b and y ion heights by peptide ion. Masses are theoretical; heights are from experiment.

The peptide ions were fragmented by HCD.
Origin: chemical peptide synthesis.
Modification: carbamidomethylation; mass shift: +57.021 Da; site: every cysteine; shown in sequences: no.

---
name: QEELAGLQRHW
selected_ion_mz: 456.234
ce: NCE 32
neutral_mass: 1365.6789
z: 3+
mz: [205.097,258.108,313.662,342.156,370.204,398.714,434.233,490.775,498.257,555.296,581.802,619.817,626.316,739.400,796.421,867.458]
intensity: [586,46,69,540,172,655,1000,287,253,241,138,46,644,149,448,425]
annotation: ["y1","b2","y4^2","y2","y5^2","y6^2","y7^2","y8^2","y3","y9^2","b10^2","y10^2","y4","y5","y6","y7"]

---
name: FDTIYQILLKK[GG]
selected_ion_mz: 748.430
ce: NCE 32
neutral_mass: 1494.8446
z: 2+
mz: [261.156,263.103,364.150,389.251,477.234,502.335,510.316,615.419,617.382,640.298,728.503,768.356,856.561,881.440,994.524,1019.625,1132.709,1233.757,1348.783]
intensity: [320,480,770,750,110,470,30,500,20,60,470,50,350,70,40,1000,130,70,30]
annotation: ["y1","b2","b3","y2","b4","y3","y7^2","y4","y9^2","b5","y5","b6","y6","b7","b8","y7","y8","y9","y10"]

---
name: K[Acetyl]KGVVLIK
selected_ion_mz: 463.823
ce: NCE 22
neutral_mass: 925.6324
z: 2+
mz: [147.113,260.197,299.208,334.229,356.229,373.281,378.771,390.771,472.349,554.366,571.418,628.439,667.450,756.534,780.534]
intensity: [900,340,530,110,20,130,10,120,80,180,40,1000,770,130,970]
annotation: ["y1","y2","b2","b6^2","b3","y3","y7^2","b7^2","y4","b5","y5","y6","b6","y7","b7"]

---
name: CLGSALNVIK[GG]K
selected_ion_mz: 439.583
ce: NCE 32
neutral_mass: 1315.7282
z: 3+
mz: [147.113,274.122,331.143,358.227,389.251,418.175,489.213,502.335,601.403,602.297,715.446,716.340,815.408,828.530,986.599]
intensity: [170,240,200,20,1000,130,410,980,350,130,330,110,20,30,20]
annotation: ["y1","b2","b3","y5^2","y2","b4","b5","y3","y4","b6","y5","b7","b8","y6","y8"]

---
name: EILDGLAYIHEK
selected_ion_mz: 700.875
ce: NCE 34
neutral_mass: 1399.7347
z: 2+
mz: [147.113,243.134,276.155,356.218,380.703,413.214,465.756,523.269,526.298,528.266,579.811,641.350,689.362,712.388,760.399,873.483,930.504,1045.531,1158.615]
intensity: [60,670,140,30,20,1000,80,60,360,50,80,10,430,20,710,130,560,710,550]
annotation: ["y1","b2","y2","b3","y6^2","y3","y8^2","y9^2","y4","b5","y10^2","b6","y5","b7","y6","y7","y8","y9","y10"]

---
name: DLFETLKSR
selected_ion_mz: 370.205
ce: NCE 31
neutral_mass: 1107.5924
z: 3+
mz: [175.119,229.118,252.169,262.151,302.692,367.214,390.246,440.748,503.330,604.378,733.420]
intensity: [210,70,60,250,230,140,420,280,320,1000,310]
annotation: ["y1","b2","y4^2","y2","y5^2","y6^2","y3","y7^2","y4","y5","y6"]

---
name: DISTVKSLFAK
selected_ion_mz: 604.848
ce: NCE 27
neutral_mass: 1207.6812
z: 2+
mz: [147.113,218.150,229.118,316.150,365.218,447.276,490.792,547.334,565.334,693.429,792.498,893.545,980.578,991.546,1062.583]
intensity: [182,182,318,91,45,136,1000,409,182,318,182,227,636,91,91]
annotation: ["y1","y2","b2","b3","y3","y8^2","y9^2","y10^2","y5","y6","y7","y8","y9","b9","b10"]

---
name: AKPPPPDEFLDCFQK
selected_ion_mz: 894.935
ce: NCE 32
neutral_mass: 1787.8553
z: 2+
mz: [147.113,200.139,275.171,297.192,422.240,582.270,649.790,697.297,698.316,746.842,795.369,810.381,957.450,1086.492,1201.519,1207.599,1298.572,1395.625,1492.678,1589.730]
intensity: [60,40,40,20,30,120,90,50,710,470,1000,30,30,80,30,10,150,330,140,40]
annotation: ["y1","b2","y2","b3","y3","y4","y10^2","y5","y11^2","y12^2","y13^2","y6","y7","y8","y9","b11","y10","y11","y12","y13"]

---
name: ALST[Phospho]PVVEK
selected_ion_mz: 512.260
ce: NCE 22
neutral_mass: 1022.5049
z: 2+
mz: [147.113,185.128,272.160,276.155,375.224,420.199,453.174,476.741,571.345,649.296,748.364,752.359,839.391,877.407]
intensity: [70,380,70,50,50,250,30,120,220,20,30,60,1000,20]
annotation: ["y1","b2","b3","y2","y3","y7^2","b4","y8^2","y5","b6","b7","y6","y7","b8"]

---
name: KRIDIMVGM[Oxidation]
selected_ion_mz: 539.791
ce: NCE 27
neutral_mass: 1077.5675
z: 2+
mz: [166.053,223.075,285.203,322.143,379.223,398.287,428.757,453.184,457.268,513.314,566.268,626.398,757.439,856.507,913.529,950.480]
intensity: [950,990,10,260,60,10,80,80,50,130,40,170,570,1000,490,40]
annotation: ["y1","y2","b2","y3","b6^2","b3","b7^2","y4","b8^2","b4","y5","b5","b6","b7","b8","y8"]

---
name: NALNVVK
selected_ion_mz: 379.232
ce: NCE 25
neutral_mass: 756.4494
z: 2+
mz: [147.113,186.087,246.181,286.692,299.171,322.211,345.250,413.214,459.293,512.283,572.377,643.414]
intensity: [320,270,270,40,100,20,120,30,690,30,1000,340]
annotation: ["y1","b2","y2","y5^2","b3","y6^2","y3","b4","y4","b5","y5","y6"]

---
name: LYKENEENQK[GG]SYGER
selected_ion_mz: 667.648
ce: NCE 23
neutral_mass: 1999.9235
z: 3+
mz: [175.119,277.155,304.162,361.183,427.212,491.241,510.735,524.246,548.263,574.765,611.278,612.784,648.335,695.833,734.327,739.350,777.378,798.848,820.881,853.416,862.895,906.420,913.913,944.427,1020.463]
intensity: [140,170,70,180,180,240,90,280,280,180,810,100,120,640,190,190,100,410,90,330,1000,170,230,250,130]
annotation: ["y1","b2","y2","y3","y6^2","y7^2","b8^2","y4","y8^2","b9^2","y5","y9^2","b5","b10^2","y11^2","b11^2","b6","y12^2","b12^2","y6","y13^2","b7","b14^2","y14^2","b8"]

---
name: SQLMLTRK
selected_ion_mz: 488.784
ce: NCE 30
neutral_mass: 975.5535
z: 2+
mz: [147.113,216.098,303.214,324.697,329.182,381.239,404.262,445.268,460.222,517.346,648.386,761.470,830.455]
intensity: [30,930,30,30,250,100,150,30,30,370,730,1000,20]
annotation: ["y1","b2","y2","y5^2","b3","y6^2","y3","y7^2","b4","y4","y5","y6","b7"]